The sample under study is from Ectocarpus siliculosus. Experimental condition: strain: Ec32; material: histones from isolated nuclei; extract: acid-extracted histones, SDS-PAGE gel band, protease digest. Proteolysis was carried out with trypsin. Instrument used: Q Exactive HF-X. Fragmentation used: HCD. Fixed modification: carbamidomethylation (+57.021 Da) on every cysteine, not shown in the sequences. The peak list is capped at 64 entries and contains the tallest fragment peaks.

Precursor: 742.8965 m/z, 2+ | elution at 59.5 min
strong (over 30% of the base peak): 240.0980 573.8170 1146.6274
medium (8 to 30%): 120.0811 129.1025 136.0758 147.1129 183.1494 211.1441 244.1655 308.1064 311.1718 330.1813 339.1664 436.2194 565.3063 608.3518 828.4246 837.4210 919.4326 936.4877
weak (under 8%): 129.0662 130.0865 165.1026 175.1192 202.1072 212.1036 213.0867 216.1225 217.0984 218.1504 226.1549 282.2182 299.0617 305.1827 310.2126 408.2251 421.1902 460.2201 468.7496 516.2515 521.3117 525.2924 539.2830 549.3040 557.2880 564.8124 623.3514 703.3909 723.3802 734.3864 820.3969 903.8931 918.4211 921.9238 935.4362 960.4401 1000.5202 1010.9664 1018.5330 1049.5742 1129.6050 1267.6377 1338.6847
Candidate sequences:
- [-17.0265]-QQVPLVNDRFSAK (secure, 99%)
Mods: cyclisation to pyroglutamate on the N-terminus | Intensity explained: 74% | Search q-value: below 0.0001 | Organism: Ectocarpus siliculosus
Annotation:
* 573.8170 = y10++
* 240.0980 = b2
* 1146.6274 = y10
* 837.4210 = y7
* 183.1494 = int PL-CO
* 936.4877 = y8
* 339.1664 = b3
* 147.1129 = y1
* 211.1441 = int PL
* 311.1718 = a3
* 129.1025 = y1-H2O
* 120.0811 = imm. F
* 436.2194 = b4
* 608.3518 = y5
* 565.3063 = y10-NH3++
* 1049.5742 = y9
* 130.0865 = y1-NH3
* 218.1504 = y2
* 623.3514 = y11++
* 310.2126 = int VPL
* 549.3040 = b5
* 521.3117 = a5
* 408.2251 = a4
* 212.1036 = a2
* 564.8124 = y10-H2O++
* 1129.6050 = y10-NH3
* 723.3802 = y6
* 539.2830 = int PLVND
* 1338.6847 = b12
* 468.7496 = y8++
* 305.1827 = y3
* 734.3864 = parent-NH3++
* 820.3969 = y7-NH3
* 525.2924 = y9++
* 1267.6377 = b11